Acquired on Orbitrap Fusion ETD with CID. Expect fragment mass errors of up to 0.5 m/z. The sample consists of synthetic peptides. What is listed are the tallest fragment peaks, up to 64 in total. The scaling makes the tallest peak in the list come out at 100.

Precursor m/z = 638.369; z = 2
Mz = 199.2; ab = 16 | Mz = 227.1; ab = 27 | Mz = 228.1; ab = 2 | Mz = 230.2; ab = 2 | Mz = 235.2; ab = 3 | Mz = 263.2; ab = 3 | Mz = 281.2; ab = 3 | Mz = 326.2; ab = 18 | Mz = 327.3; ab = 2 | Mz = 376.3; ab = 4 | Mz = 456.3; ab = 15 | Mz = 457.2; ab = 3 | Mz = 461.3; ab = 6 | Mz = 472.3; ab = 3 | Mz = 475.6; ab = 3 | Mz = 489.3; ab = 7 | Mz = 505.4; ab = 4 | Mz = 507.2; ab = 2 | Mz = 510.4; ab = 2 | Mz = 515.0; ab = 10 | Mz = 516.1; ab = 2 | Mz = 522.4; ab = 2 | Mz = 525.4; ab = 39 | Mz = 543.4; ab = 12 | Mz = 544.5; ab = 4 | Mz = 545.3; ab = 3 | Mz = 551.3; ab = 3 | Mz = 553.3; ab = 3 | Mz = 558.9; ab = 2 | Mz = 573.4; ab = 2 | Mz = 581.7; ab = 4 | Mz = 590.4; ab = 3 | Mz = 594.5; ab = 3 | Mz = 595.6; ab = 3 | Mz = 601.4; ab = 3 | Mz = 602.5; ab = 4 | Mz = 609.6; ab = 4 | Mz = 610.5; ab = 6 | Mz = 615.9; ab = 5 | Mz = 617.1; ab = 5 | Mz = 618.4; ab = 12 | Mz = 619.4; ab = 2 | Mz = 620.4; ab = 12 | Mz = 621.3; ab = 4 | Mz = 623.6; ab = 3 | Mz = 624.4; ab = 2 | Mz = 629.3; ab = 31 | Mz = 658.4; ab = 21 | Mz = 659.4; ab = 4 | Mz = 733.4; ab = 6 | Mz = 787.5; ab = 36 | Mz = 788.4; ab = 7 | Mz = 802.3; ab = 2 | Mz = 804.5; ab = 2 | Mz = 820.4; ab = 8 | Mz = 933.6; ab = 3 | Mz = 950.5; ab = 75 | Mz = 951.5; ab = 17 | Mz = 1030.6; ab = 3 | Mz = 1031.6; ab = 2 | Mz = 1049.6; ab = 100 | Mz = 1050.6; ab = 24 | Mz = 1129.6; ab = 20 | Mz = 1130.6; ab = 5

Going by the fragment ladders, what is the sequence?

The neutral mass is 1274.723 Da for the 2+ precursor at m/z 638.369.

y series, read from the C-terminus, beginning at water plus a proton (19.018):
y 456.3: +437.3 = an unread stretch
y 543.4: +87.1 = S
y 658.4: +115.0 = D
y 787.5: +129.1 = E
y 950.5: +163.0 = Y
y 1049.6: +99.1 = V
From the final y ion to the whole peptide (MH+): 226.1 = a gap, perhaps E + P, or L/I + L/I

Take a proton (1.007) as the start and read the b series from the N-terminus:
b2 227.1: +226.1 = a gap, perhaps E + P, or L/I + L/I
b3 326.2: +99.1 = V
b4 489.3: +163.1 = Y
b5 618.4: +129.1 = E
b6 733.4: +115.0 = D
b7 820.4: +87.0 = S
b9 1030.6: +210.2 = a gap, perhaps L/I + P
b10 1129.6: +99.0 = V
Taking water and the last b ion from MH+ leaves 128.1 = K/Q

These singly charged ions give only part of the sequence: <226.1>VYEDS<210.2>V(K/Q).

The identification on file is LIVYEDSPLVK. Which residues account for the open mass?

226.1: LI, 226.168 by calculation
210.2: PL, 210.137 by calculation
The whole peptide comes to 1274.712 Da, against 1274.723 measured.

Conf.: 99%
Matched peaks: y4 (456.3); y5 (543.4); y6 (658.4); y7 (787.5); y8 (950.5); y9 (1049.6); y9++ (525.4); b2 (227.1); b3 (326.2); b4 (489.3); b5 (618.4); b6 (733.4); b7 (820.4); b9 (1030.6); b10 (1129.6); b7-H2O (802.3); a2 (199.2); a4 (461.3); a5 (590.4); precursor-H2O++ (629.3); y4 iso1 (457.2); y5 iso1 (544.5); b5 iso1 (619.4); y6 iso1 (659.4); y7 iso1 (788.4); y8 iso1 (951.5); y9 iso1 (1050.6); b10 iso1 (1130.6)